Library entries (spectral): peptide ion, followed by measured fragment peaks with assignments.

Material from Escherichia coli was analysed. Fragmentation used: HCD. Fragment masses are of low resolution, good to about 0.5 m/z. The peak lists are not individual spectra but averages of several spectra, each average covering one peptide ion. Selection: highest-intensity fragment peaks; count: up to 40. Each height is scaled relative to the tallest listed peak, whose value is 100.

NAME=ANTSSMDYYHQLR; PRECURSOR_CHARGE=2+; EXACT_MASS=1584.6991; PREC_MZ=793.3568
#M/Z INTENSITY Annotation
994.50 100 y7
879.48 84 y6
1212.62 80 y9
1299.66 69 y10
1213.63 67 y9 M+1
1300.65 61 y10 M+1
716.45 59 y5
553.37 56 y4
1125.58 56 y8
995.53 52 y7 M+1
416.18 48 y3
880.49 48 y6 M+1
1126.57 43 y8 M+1
700.87 31 y11^2
665.50 30
763.62 28
682.81 27
784.73 25 prec-H2O^2
1400.74 24 y11
1127.49 23
717.46 22 y5 M+1
288.18 21 y2
554.44 20 y4 M+1
1401.75 19 y11 M+1
858.44 18
749.42 18
996.56 17
1214.75 17
1301.72 16
776.22 16
650.52 16 y10^2
642.29 16
785.40 16
269.24 15 b3-H2O
287.21 15 b3
563.45 14 y8^2
606.83 14 y9^2
1402.74 14
775.49 13
443.33 12 b5-H2O
$$$$
Chance of being right: 99%

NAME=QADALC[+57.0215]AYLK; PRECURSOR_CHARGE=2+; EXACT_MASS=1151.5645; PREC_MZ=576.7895
#M/Z INTENSITY Annotation
568.05 100 prec-H2O^2
654.38 73 y5
767.44 52 y6
953.54 44 y8
315.15 34 b3
298.13 34 b3-NH3
369.13 33 b4-NH3
712.50 31
655.31 27 y5 M+1
838.45 27 y7
494.35 24 y4
201.11 23
875.38 22 b8-H2O
341.20 21
544.27 20
622.31 20
543.60 18
395.19 18
260.20 17 y2
364.18 17
954.61 17 y8 M+1
569.11 15
235.16 15
923.53 14
285.17 12
713.35 12
526.08 12
214.17 12
508.29 12
414.32 12
423.29 12 y3
482.23 11 b5-NH3
377.21 11
876.37 11
293.14 11
368.24 11 b4-H2O
559.28 11
478.22 10
531.25 10
753.39 10
$$$$
Chance of being right: 99%